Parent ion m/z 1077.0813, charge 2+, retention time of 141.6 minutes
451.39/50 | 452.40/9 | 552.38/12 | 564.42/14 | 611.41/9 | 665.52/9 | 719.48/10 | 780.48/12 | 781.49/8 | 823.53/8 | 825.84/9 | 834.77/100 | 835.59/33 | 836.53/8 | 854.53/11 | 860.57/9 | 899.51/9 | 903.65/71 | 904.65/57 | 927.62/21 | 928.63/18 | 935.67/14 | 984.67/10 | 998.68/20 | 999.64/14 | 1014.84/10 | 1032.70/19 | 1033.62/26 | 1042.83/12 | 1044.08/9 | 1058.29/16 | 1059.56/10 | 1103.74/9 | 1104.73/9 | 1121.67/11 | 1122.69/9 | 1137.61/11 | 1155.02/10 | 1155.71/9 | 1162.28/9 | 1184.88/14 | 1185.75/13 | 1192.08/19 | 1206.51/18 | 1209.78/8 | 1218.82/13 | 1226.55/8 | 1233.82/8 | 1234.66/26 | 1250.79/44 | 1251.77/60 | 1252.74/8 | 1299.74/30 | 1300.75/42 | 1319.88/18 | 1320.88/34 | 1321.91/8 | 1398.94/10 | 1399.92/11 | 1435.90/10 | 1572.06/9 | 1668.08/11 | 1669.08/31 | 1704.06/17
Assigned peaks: 451.39 (y1) | 452.40 (y1 iso1) | 552.38 (y2) | 665.52 (y3) | 780.48 (y4) | 834.77 (y12²⁺) | 854.53 (b9) | 927.62 (y5) | 998.68 (y6) | 999.64 (y6 iso1) | 1137.61 (b11-H2O) | 1155.71 (b11) | 1184.88 (y7) | 1185.75 (y7 iso1) | 1226.55 (b12) | 1299.74 (y8) | 1398.94 (y9) | 1668.08 (y12)
Top hit: VSGLEPATVDWAFDLTK[+304.2071] 0.99
Molecular formula: C93[13C]7H154N20[15N]2O30; Precursor error: +4.8 ppm; Matched intensity: 30%; Backbone bonds with an ion: 10 of 16; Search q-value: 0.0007; Protein match: N-alpha-acetyltransferase 40 (NAA40, Q86UY6); Residues: 62-78; Neutral mass: 2152.148 Da

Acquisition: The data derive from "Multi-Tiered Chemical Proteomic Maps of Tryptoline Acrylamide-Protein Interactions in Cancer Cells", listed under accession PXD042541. The sample originates from Homo sapiens. Experimental condition: strain: Ramos; material: cells. Enzymatic digestion was performed using trypsin. Peptides were fragmented with CID. Fragment tolerance: 0.5 m/z.